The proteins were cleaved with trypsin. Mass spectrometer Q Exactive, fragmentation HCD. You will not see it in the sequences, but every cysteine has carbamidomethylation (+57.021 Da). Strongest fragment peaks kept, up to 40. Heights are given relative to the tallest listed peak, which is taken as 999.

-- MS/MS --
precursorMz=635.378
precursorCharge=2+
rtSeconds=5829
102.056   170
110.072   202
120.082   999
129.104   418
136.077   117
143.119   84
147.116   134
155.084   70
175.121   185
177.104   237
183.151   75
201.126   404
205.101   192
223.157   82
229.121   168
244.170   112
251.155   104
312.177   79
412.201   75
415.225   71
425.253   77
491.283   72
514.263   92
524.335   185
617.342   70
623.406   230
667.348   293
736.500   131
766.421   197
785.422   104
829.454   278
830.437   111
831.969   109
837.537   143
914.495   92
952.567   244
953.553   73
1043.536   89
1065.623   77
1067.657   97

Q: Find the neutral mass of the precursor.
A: 1268.741 Da; that is (m/z − 1.00728) times 2.

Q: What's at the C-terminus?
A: R = arginine.

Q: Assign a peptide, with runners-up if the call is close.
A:
#1 GFLDTLVVLHR - 99%

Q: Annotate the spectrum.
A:
ion	m/z
y1	175.121
y2	312.177
y4	524.335
y5	623.406
y6	736.500
y7	837.537
y8	952.567
b2	205.101
a2	177.104
int LD-CO	201.126
int LD	229.121
Imm-H	110.072
Imm-F	120.082

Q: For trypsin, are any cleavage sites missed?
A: No site was missed.

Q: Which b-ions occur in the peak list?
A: b2.

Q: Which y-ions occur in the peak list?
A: y1, y2, y4, y5, y6, y7 and y8.